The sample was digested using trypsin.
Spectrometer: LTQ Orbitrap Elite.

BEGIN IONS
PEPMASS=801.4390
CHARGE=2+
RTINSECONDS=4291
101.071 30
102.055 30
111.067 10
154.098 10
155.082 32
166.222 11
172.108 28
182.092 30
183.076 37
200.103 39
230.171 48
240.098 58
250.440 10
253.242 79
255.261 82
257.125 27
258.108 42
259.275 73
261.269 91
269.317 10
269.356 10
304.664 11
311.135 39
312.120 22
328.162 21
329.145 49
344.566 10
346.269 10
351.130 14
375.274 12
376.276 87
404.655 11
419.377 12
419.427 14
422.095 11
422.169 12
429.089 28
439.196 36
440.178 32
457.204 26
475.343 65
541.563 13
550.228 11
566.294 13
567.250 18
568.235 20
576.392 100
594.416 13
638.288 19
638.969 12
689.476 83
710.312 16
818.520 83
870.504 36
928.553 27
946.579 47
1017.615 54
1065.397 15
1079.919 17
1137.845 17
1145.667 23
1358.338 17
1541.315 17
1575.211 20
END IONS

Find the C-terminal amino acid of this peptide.
Lysine, symbol K.

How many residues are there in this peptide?
Residues: 12.

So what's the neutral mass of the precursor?
Subtract 1.00728 from the m/z and multiply the result by 2: 1600.863 Da.

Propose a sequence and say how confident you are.
QAEQQAQELTVK(+229.16) [99%]

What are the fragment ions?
[(101.07, "a1"), (102.06, "E immonium"), (172.11, "a2"), (182.09, "b2-H2O"), (183.08, "b2-NH3"), (200.10, "b2"), (230.17, "cleaved tag"), (240.10, "int(EQ-H2O)"), (257.13, "int(QQ)"), (258.11, "int(EQ)"), (311.14, "b3-H2O"), (312.12, "b3-NH3"), (328.16, "int(QQA)"), (329.15, "b3"), (376.28, "y1"), (439.20, "b4-H2O"), (440.18, "b4-NH3"), (457.20, "b4"), (475.34, "y2"), (567.25, "b5-H2O"), (568.24, "b5-NH3"), (576.39, "y3"), (638.29, "b6-H2O"), (689.48, "y4"), (818.52, "y5"), (946.58, "y6"), (1017.62, "y7"), (1145.67, "y8")]

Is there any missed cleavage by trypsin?
There are none.

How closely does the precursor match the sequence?
The error is +0.7 ppm, given a calculated m/z of 801.4384.